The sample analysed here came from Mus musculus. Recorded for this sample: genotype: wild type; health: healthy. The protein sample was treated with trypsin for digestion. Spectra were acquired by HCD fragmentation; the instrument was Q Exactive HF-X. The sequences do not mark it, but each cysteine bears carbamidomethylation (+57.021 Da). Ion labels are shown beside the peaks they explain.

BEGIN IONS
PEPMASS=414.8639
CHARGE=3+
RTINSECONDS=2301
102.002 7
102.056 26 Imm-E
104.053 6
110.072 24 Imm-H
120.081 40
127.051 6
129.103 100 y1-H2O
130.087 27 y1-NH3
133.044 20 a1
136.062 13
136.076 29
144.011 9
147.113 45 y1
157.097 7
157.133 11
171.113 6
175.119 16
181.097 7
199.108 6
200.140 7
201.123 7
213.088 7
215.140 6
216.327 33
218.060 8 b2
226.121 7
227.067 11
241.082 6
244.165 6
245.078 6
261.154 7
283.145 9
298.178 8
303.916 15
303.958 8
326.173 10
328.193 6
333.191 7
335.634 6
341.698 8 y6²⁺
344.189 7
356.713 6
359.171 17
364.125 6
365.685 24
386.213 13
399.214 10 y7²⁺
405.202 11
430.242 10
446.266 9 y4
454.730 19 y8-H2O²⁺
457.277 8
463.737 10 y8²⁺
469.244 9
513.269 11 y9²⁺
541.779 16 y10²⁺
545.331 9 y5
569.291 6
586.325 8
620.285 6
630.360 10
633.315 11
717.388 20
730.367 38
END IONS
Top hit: CGVEDHVEAVK (confidence 99%)
Calculated mass: 1241.5710 Da
Cleavages seen: 8 of 10
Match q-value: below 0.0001
Order not fixed by the main ion series: E8-V10